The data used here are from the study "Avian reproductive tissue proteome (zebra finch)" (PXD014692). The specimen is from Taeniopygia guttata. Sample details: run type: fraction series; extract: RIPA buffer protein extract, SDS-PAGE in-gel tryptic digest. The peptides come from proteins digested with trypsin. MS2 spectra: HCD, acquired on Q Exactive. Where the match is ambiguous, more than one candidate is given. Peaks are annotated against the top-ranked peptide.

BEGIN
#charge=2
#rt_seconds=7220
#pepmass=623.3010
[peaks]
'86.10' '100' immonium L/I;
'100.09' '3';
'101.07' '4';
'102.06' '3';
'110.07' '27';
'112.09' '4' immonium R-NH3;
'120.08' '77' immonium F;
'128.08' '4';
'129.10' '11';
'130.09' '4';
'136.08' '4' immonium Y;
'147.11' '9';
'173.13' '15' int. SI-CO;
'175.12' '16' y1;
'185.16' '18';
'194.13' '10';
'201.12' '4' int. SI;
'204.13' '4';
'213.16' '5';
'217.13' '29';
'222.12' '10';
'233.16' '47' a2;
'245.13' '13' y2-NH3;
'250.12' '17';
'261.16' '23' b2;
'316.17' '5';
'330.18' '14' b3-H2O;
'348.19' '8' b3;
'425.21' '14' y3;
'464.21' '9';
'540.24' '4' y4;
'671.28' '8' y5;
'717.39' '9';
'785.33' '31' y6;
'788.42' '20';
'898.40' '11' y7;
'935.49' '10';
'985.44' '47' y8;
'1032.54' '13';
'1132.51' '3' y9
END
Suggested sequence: LFSINMDYSR (confidence 99%)
Elemental formula: C55H84N14O17S
Calculated monoisotopic mass: 1244.5860 Da
Precursor error: +1.2 ppm
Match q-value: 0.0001